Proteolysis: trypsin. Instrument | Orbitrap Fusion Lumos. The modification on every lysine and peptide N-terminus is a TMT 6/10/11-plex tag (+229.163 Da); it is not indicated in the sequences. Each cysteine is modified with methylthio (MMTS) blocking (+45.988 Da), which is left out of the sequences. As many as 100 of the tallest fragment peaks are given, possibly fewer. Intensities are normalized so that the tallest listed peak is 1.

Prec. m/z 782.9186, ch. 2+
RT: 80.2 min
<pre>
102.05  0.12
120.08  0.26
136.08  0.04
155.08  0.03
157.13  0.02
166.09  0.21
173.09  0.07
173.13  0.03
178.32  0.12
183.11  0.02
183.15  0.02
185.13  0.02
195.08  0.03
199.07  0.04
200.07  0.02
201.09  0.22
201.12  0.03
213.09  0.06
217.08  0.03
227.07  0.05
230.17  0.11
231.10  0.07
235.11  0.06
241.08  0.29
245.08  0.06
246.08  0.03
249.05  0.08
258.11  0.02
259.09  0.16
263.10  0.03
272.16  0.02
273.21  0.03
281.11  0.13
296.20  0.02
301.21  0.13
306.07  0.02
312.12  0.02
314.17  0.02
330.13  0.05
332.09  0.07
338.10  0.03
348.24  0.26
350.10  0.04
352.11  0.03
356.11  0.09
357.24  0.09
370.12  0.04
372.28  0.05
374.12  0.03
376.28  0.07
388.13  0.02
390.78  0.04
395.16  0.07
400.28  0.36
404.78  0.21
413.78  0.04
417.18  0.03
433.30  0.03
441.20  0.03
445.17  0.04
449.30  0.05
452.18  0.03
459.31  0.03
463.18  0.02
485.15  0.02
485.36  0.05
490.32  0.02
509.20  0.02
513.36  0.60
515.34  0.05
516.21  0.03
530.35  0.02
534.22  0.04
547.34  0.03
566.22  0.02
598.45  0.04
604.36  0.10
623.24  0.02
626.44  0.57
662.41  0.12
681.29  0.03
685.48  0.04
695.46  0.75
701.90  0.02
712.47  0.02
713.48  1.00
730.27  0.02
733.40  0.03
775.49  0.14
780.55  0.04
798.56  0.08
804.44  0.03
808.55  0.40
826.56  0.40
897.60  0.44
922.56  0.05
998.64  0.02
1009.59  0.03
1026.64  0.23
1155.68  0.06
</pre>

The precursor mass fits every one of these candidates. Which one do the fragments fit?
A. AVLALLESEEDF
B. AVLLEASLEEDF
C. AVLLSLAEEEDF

Select C (AVLLSLAEEEDF). b and y ion matches: 7 for A, 8 for B and 11 for C.

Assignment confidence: high
Interpreted peaks: immonium E 102.05, immonium F 120.08, internal LA-28 157.13, y1 166.09, internal AE-28 173.09, internal LS-28 173.13, internal LS-18 183.11, internal LA 185.13, internal AE 201.09, internal LS 201.12, internal ED-28 217.08, internal ED-18 227.07, tag ion 230.17, internal EE-28 231.10, internal EE-18 241.08, internal ED 245.08, internal EE 259.09, y2-18 263.10, internal SLA 272.16, a1 273.21, y2 281.11, b1 301.21, internal AEE-18 312.12, internal LAE 314.17, internal AEE 330.13, internal EED-18 356.11, internal EEE-18 370.12, a2 372.28, internal EED 374.12, internal EEE 388.13, b2 400.28, a3 485.36, b3 513.36, a4 598.45, b4 626.44, a5 685.48, b5-18 695.46, b5 713.48, a6 798.56, b6-18 808.55, b6 826.56, b7 897.60, a8 998.64, b8 1026.64, b9 1155.68